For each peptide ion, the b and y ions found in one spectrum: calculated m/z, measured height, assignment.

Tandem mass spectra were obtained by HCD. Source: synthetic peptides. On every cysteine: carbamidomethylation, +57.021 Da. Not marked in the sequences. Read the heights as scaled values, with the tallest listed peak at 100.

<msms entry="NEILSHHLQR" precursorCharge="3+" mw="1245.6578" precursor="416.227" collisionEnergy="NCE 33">
<mz>175.1190 244.0928 277.1639 303.1775 345.6934 357.1768 389.2094 416.2090 416.2616 445.7514 502.2934 553.3205 566.8147 690.3794 777.4114 890.4955</mz>
<RelativeIntensity>48 19 35 18 63 5 63 6 66 62 13 100 2 18 39 8</RelativeIntensity>
<label>"y1" "b2" "y4++" "y2" "y5++" "b3" "y6++" "b7++" "y3" "y7++" "y8++" "y4" "y9++" "y5" "y6" "y7"</label>
</msms>

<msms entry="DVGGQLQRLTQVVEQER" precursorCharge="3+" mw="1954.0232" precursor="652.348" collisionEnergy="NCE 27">
<mz>175.1190 215.1026 272.1241 329.1456 330.6692 427.7276 432.2201 457.2041 484.2696 534.7935 561.2627 570.2882 598.8228 629.3491 648.3569 660.3311 693.3784 698.3468 749.9205 759.3995 813.9497 842.4604 854.4479 870.9712 887.4581 967.5320 988.5058 1068.5796 1196.6382</mz>
<RelativeIntensity>2 17 3 2 1 4 4 3 2 5 13 2 5 6 6 20 13 1 20 13 7 11 3 100 10 2 4 3 1</RelativeIntensity>
<label>"y1" "b2" "b3" "b4" "y5++" "b8++" "y3" "b5" "b9++" "b10++" "y4" "b6" "b11++" "y10++" "b12++" "y5" "y11++" "b7" "y12++" "y6" "y13++" "y14++" "b8" "y15++" "y7" "b9" "y8" "b10" "b11"</label>
</msms>

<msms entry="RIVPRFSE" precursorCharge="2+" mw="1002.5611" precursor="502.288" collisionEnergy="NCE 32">
<mz>148.0604 235.0925 270.1924 311.7110 318.1610 369.2609 382.1609 385.2452 428.7612 635.3148 734.3832 847.4672</mz>
<RelativeIntensity>36 63 10 100 4 100 9 13 51 87 87 97</RelativeIntensity>
<label>"y1" "y2" "b2" "b5++" "y5++" "b3" "y3" "b6++" "b7++" "y5" "y6" "y7"</label>
</msms>